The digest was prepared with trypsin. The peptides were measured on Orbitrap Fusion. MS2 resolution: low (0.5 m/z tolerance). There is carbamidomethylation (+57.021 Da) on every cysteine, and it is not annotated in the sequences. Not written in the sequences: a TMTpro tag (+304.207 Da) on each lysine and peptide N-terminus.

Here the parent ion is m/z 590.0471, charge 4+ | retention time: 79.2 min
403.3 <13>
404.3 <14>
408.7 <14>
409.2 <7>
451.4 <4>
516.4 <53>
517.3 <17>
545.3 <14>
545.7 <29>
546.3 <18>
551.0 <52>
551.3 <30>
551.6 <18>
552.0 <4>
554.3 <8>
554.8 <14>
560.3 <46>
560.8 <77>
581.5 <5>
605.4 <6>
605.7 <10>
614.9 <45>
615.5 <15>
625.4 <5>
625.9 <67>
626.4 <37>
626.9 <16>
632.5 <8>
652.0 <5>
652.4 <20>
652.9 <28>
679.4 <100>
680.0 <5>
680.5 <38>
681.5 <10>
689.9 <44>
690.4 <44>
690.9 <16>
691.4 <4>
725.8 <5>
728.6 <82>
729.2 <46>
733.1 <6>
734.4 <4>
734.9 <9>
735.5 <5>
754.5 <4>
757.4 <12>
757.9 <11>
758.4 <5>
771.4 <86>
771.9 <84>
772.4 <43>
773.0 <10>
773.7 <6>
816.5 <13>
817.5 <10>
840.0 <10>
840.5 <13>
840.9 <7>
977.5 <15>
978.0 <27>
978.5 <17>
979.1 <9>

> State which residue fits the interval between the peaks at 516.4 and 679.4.
The gap comes to 163.0. The residue that fits is tyrosine (Y), residue mass 163.1.

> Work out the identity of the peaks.
403.3 y3 +LDR; 516.4 y4 +L; 679.4 y5 +Y; 816.5 y6 +H; 554.3 y8++ +QY; 451.4 y10+++ +ED; 754.5 y11++ +R; 977.5 y15++; 404.3 b1 +V; 632.5 b3 +PM; 625.9 b8++; 689.9 b9++ +Q; 771.4 b10++ +Y; 840.0 b11++ +H; 614.9 b12+++ +Y; 728.6 b15+++ +LLD; 652.4 y15+++ or b13+++; 517.3 y4 M+1

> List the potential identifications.
VPMMSREDQYHYLLDR
Match probability: 99%

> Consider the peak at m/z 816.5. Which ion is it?
m/z 816.5 corresponds to y6, i.e. the last 6 residues (HYLLDR), charge 1+.

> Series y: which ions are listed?
y3, y4, y5, y6, y8, y10, y11 and y15.

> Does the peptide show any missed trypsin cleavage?
The count is 1, after R6.